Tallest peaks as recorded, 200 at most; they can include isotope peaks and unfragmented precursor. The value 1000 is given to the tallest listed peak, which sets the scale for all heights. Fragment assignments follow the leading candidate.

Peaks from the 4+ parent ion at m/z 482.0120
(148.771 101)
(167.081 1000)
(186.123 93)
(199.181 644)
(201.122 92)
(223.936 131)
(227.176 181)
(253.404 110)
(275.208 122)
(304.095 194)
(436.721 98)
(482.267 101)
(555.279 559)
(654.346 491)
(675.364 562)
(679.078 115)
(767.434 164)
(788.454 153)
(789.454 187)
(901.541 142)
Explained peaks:
275.208: y2
675.364: y6
788.454: y7
901.541: y8
Proposed peptide: LKDYEDFILLDDIGKK
How sure: 90%
PTMs: none | Protein: Putative AAA+ ATPase associated with various cellular activities (NVIE_006870, A0A060HNY1) | Position in protein: 732-747 | Organism: Nitrososphaera viennensis | Observed mass: 1924.019 Da | Residues the ladder does not order: L1-I8, D11-G14

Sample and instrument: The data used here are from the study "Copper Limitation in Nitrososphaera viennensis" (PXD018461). Organism: Nitrososphaera viennensis EN76. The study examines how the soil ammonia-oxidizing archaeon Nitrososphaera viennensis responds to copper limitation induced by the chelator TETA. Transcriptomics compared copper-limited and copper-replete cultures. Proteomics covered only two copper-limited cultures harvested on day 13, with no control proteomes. Sample conditions: strain: EN76; material: cells; treatment: copper limitation (TETA chelator); time: 13 days; extract: TRIzol protein extract. Protease used: trypsin. Instrument | Q Exactive Plus. Charge deconvolution was applied to those fragments whose charge was readable.